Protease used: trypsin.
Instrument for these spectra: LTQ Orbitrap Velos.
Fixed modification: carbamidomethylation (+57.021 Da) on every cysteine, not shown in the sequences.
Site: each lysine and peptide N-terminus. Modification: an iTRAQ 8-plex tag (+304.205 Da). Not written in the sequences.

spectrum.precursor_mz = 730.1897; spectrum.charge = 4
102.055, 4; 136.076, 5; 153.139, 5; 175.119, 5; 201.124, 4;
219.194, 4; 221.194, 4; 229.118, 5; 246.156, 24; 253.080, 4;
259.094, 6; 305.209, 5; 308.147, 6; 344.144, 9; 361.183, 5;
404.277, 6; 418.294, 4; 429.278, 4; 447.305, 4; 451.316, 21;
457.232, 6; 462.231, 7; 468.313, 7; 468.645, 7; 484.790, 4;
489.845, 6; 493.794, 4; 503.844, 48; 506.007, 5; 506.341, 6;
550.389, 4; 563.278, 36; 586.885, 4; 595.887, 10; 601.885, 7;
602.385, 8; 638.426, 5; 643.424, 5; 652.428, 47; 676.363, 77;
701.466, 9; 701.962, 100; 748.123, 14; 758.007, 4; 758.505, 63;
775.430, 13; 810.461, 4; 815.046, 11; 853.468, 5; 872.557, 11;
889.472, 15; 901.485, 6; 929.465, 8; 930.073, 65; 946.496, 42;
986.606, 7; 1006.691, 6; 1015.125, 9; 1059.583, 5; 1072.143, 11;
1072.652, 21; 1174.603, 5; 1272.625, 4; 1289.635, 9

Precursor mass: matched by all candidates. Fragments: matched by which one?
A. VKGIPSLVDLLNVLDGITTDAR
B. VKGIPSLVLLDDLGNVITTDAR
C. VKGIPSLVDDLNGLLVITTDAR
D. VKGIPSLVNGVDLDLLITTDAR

Pick B, VKGIPSLVLLDDLGNVITTDAR. How many b and y ions does each candidate match? 15 for A, 26 for B, 15 for C and 13 for D.

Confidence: 0.99
Explained peaks: 701.962 -> b8 2+, 676.363 -> y6, 930.073 -> b12 2+, 758.505 -> b9 2+, 503.844 -> b4 2+, 652.428 -> b7 2+, 946.496 -> y9, 563.278 -> y5, 246.156 -> y2, 1072.652 -> b15 2+ isotope, 889.472 -> y8, 775.430 -> y7, 815.046 -> b10 2+, 872.557 -> b11 2+, 1072.143 -> b15 2+, 595.887 -> b6 2+, 344.144 -> int LDD, 1289.635 -> y12, 1015.125 -> b14 2+, 929.465 -> y9-NH3, 462.231 -> y4, 986.606 -> b13 2+, 404.277 -> b1, 1006.691 -> b4, 1174.603 -> y11, 229.118 -> int LD, 361.183 -> y3, 1059.583 -> y10, 643.424 -> b7-H2O 2+, 175.119 -> y1, 447.305 -> b3 2+, 1272.625 -> y12-NH3, 201.124 -> int SL, 586.885 -> b6-H2O 2+